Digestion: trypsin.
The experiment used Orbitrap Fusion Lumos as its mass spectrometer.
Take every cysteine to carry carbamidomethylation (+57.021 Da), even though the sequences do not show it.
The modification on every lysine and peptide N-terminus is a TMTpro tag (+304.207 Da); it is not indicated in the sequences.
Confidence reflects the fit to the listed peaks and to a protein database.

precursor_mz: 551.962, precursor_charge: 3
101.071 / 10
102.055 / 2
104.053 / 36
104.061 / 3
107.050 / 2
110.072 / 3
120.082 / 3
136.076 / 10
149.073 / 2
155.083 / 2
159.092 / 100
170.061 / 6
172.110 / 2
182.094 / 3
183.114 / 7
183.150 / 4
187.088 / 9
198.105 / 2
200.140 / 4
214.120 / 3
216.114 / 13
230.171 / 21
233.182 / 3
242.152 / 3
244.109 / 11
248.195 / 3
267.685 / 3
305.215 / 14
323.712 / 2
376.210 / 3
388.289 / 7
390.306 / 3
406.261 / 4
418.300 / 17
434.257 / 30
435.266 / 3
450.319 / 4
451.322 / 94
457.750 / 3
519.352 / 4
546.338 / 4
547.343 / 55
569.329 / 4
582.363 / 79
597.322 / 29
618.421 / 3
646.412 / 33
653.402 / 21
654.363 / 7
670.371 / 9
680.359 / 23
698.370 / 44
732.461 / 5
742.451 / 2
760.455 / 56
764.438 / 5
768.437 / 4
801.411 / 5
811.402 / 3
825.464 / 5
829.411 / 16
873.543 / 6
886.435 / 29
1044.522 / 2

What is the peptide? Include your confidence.
#1 EYTMGWMK (confidence 99%)

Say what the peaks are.
159.09 is immonium W | 451.32 is y1 | 582.36 is y2 | 698.37 is b3 | 104.05 is immonium M | 434.26 is b1 | 886.44 is b5 | 597.32 is b2 | 680.36 is b3-H2O | 829.41 is b4 | 305.22 is whole tag | 216.11 is int GW-CO | 244.11 is int GW | 136.08 is immonium Y | 670.37 is a3 | 801.41 is a4 | 825.46 is y4 | 406.26 is a1 | 768.44 is y3 | 569.33 is a2 | 811.40 is b4-H2O | 376.21 is y3-NH3²⁺ | 102.06 is immonium E